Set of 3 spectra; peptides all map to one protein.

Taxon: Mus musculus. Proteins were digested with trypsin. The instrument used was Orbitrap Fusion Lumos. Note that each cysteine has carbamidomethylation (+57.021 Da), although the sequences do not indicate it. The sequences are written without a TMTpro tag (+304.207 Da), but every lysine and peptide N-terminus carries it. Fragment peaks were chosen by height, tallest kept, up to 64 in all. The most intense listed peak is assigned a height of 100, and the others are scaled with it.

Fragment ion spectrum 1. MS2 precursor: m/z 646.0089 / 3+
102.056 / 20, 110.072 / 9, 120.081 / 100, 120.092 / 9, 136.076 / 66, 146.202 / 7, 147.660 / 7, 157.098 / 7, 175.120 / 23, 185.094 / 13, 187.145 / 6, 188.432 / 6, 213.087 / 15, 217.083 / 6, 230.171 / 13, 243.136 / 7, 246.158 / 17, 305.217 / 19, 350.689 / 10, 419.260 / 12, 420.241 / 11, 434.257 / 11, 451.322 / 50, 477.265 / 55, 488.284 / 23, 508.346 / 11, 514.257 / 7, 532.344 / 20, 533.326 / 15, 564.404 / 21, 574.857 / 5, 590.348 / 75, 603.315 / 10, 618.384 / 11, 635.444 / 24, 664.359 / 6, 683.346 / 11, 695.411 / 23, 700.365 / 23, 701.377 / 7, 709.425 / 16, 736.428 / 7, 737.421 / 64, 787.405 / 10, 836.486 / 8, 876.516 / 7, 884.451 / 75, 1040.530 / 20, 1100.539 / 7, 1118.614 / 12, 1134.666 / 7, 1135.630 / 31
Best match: GDIFVSEPSPDLEAR
Confidence in the match: near certain
Peaks accounted for:
102.056 / 20 (imm. E), 110.072 / 9 (unassigned), 120.081 / 100 (imm. F), 120.092 / 9 (unassigned), 136.076 / 66 (unassigned), 146.202 / 7 (unassigned), 147.660 / 7 (unassigned), 157.098 / 7 (int. PS-CO), 175.120 / 23 (y1), 185.094 / 13 (int. PS), 187.145 / 6 (unassigned), 188.432 / 6 (unassigned), 213.087 / 15 (int. PD), 217.083 / 6 (int. SE), 230.171 / 13 (unassigned), 243.136 / 7 (int. LE), 246.158 / 17 (y2), 305.217 / 19 (intact tag), 350.689 / 10 (y6++), 419.260 / 12 (unassigned), 420.241 / 11 (unassigned), 434.257 / 11 (unassigned), 451.322 / 50 (unassigned), 477.265 / 55 (b2), 488.284 / 23 (y4), 508.346 / 11 (unassigned), 514.257 / 7 (unassigned), 532.344 / 20 (unassigned), 533.326 / 15 (unassigned), 564.404 / 21 (unassigned), 574.857 / 5 (unassigned), 590.348 / 75 (b3), 603.315 / 10 (y5), 618.384 / 11 (unassigned), 635.444 / 24 (unassigned), 664.359 / 6 (unassigned), 683.346 / 11 (y6-NH3), 695.411 / 23 (unassigned), 700.365 / 23 (y6), 701.377 / 7 (unassigned), 709.425 / 16 (a4), 736.428 / 7 (unassigned), 737.421 / 64 (b4), 787.405 / 10 (y7), 836.486 / 8 (b5), 876.516 / 7 (unassigned), 884.451 / 75 (y8), 1040.530 / 20 (unassigned), 1100.539 / 7 (y10), 1118.614 / 12 (unassigned), 1134.666 / 7 (unassigned), 1135.630 / 31 (unassigned)

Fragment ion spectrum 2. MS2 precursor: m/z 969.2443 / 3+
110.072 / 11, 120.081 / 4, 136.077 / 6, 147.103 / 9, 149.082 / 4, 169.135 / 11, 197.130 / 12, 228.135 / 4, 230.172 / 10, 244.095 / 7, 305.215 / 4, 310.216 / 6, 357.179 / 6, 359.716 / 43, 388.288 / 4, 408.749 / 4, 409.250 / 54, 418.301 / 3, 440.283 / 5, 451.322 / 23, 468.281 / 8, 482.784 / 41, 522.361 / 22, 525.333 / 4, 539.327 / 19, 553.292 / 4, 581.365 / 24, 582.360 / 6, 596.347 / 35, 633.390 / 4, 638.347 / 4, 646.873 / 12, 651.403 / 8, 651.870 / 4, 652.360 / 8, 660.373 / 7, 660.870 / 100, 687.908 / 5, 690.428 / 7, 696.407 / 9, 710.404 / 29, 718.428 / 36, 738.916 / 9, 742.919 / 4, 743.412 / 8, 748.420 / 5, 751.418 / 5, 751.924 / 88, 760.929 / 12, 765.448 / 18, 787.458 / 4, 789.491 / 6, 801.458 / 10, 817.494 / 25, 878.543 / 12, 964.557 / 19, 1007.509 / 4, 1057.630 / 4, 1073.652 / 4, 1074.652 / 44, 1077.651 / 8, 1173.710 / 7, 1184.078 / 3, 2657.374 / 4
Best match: YLHVFLNEVTVLVPVLNEAK
Confidence in the match: near certain
Peaks accounted for:
110.072 / 11 (imm. H), 120.081 / 4 (imm. F), 136.077 / 6 (imm. Y), 147.103 / 9 (unassigned), 149.082 / 4 (unassigned), 169.135 / 11 (int. VP-CO), 197.130 / 12 (int. VP), 228.135 / 4 (int. LN), 230.172 / 10 (unassigned), 244.095 / 7 (int. NE), 305.215 / 4 (intact tag), 310.216 / 6 (int. LVP), 357.179 / 6 (int. LNE), 359.716 / 43 (b3++), 388.288 / 4 (unassigned), 408.749 / 4 (unassigned), 409.250 / 54 (b4++), 418.301 / 3 (unassigned), 440.283 / 5 (a1), 451.322 / 23 (y1), 468.281 / 8 (b1), 482.784 / 41 (b5++), 522.361 / 22 (y2), 525.333 / 4 (unassigned), 539.327 / 19 (b6++), 553.292 / 4 (unassigned), 581.365 / 24 (b2), 582.360 / 6 (unassigned), 596.347 / 35 (b7++), 633.390 / 4 (y3-H2O), 638.347 / 4 (unassigned), 646.873 / 12 (unassigned), 651.403 / 8 (y3), 651.870 / 4 (b8-H2O++), 652.360 / 8 (b8-NH3++), 660.373 / 7 (unassigned), 660.870 / 100 (b8++), 687.908 / 5 (unassigned), 690.428 / 7 (a3), 696.407 / 9 (unassigned), 710.404 / 29 (b9++), 718.428 / 36 (b3), 738.916 / 9 (unassigned), 742.919 / 4 (unassigned), 743.412 / 8 (unassigned), 748.420 / 5 (y4-NH3), 751.418 / 5 (unassigned), 751.924 / 88 (b10-H2O++), 760.929 / 12 (b10++), 765.448 / 18 (y4), 787.458 / 4 (unassigned), 789.491 / 6 (unassigned), 801.458 / 10 (b11-H2O++), 817.494 / 25 (b4), 878.543 / 12 (unassigned), 964.557 / 19 (b5), 1007.509 / 4 (unassigned), 1057.630 / 4 (y7-NH3), 1073.652 / 4 (unassigned), 1074.652 / 44 (y7), 1077.651 / 8 (b6), 1173.710 / 7 (y8), 1184.078 / 3 (unassigned), 2657.374 / 4 (unassigned)

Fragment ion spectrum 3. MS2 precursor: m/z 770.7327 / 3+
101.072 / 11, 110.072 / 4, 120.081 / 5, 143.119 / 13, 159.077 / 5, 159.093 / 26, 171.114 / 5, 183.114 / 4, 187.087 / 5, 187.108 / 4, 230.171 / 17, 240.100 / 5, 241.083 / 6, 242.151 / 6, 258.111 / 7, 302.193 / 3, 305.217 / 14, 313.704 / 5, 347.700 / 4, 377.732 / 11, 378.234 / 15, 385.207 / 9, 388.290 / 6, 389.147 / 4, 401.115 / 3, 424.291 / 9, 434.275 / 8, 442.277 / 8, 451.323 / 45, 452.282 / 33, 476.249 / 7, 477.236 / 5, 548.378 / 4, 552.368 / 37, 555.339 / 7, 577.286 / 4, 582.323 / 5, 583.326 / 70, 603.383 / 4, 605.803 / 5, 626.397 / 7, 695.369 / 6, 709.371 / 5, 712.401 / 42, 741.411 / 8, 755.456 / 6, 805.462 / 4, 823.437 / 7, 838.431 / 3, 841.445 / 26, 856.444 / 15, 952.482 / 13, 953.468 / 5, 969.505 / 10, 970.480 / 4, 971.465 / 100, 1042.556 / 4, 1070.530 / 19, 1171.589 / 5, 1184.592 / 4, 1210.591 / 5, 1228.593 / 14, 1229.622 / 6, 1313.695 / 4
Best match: FMWSDVTGLQECTK
Confidence in the match: near certain
Peaks accounted for:
101.072 / 11 (imm. Q), 110.072 / 4 (unassigned), 120.081 / 5 (imm. F), 143.119 / 13 (int. GL-CO), 159.077 / 5 (int. TG), 159.093 / 26 (imm. W), 171.114 / 5 (int. GL), 183.114 / 4 (unassigned), 187.087 / 5 (unassigned), 187.108 / 4 (unassigned), 230.171 / 17 (unassigned), 240.100 / 5 (int. QE-H2O), 241.083 / 6 (unassigned), 242.151 / 6 (int. LQ), 258.111 / 7 (int. QE), 302.193 / 3 (unassigned), 305.217 / 14 (intact tag), 313.704 / 5 (unassigned), 347.700 / 4 (y3-H2O++), 377.732 / 11 (unassigned), 378.234 / 15 (unassigned), 385.207 / 9 (unassigned), 388.290 / 6 (unassigned), 389.147 / 4 (int. WSD), 401.115 / 3 (unassigned), 424.291 / 9 (a1), 434.275 / 8 (unassigned), 442.277 / 8 (unassigned), 451.323 / 45 (y1), 452.282 / 33 (b1), 476.249 / 7 (y5-H2O++), 477.236 / 5 (unassigned), 548.378 / 4 (unassigned), 552.368 / 37 (y2), 555.339 / 7 (a2), 577.286 / 4 (unassigned), 582.323 / 5 (unassigned), 583.326 / 70 (b2), 603.383 / 4 (unassigned), 605.803 / 5 (unassigned), 626.397 / 7 (unassigned), 695.369 / 6 (y3-NH3), 709.371 / 5 (unassigned), 712.401 / 42 (y3), 741.411 / 8 (a3), 755.456 / 6 (unassigned), 805.462 / 4 (unassigned), 823.437 / 7 (y4-H2O), 838.431 / 3 (b4-H2O), 841.445 / 26 (y4), 856.444 / 15 (b4), 952.482 / 13 (y5-NH3), 953.468 / 5 (b5-H2O), 969.505 / 10 (y5), 970.480 / 4 (unassigned), 971.465 / 100 (b5), 1042.556 / 4 (unassigned), 1070.530 / 19 (b6), 1171.589 / 5 (b7), 1184.592 / 4 (unassigned), 1210.591 / 5 (b8-H2O), 1228.593 / 14 (b8), 1229.622 / 6 (unassigned), 1313.695 / 4 (unassigned)

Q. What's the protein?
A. Tectonin beta-propeller repeat-containing protein 1 (Tecpr1, Q80VP0).

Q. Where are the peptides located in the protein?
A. YLHVFLNEVTVLVPVLNEAK (664-683), GDIFVSEPSPDLEAR (743-757), FMWSDVTGLQECTK (850-863).

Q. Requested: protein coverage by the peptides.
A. They account for 49 of the protein's 1166 residues (4%).